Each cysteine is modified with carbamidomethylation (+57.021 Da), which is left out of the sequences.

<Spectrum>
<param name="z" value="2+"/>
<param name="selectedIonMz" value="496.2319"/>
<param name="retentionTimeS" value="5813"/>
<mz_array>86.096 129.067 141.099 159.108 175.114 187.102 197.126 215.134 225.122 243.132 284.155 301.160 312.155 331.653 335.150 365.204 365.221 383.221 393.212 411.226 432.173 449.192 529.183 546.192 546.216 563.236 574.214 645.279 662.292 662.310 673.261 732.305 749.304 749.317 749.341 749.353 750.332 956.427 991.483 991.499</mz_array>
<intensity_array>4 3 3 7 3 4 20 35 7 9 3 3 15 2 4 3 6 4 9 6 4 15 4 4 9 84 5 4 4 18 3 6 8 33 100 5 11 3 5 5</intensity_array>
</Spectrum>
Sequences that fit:
  EISVNNCR	firm
Modified residues: only the fixed ones
Calculated mass: 990.4553 Da
Intensity explained: 60%
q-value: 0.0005
Measured neutral mass: 990.449 Da
Residues whose order the peaks leave open: E1-I2, C7-R8
Assignments: {"immonium L/I": 86.096, "b2-H2O": 225.122, "b2": 243.132, "b3-H2O": 312.155, "y5 2+": 331.653, "y2": 335.150, "b4-H2O": 411.226, "y3-NH3": 432.173, "y3": 449.192, "y4-NH3": 546.216, "y4": 563.236, "y5-NH3": 645.279, "y5": 662.310, "y6-NH3": 732.305, "y6": 749.341}

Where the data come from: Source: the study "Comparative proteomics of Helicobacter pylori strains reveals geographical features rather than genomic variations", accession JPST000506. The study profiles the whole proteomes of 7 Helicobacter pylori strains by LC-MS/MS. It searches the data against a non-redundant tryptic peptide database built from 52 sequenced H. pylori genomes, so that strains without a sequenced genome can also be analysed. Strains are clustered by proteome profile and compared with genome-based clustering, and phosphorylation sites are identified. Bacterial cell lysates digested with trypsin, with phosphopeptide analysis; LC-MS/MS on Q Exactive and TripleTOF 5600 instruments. Sample conditions: organism: Helicobacter pylori. Peptides were generated by digestion with trypsin.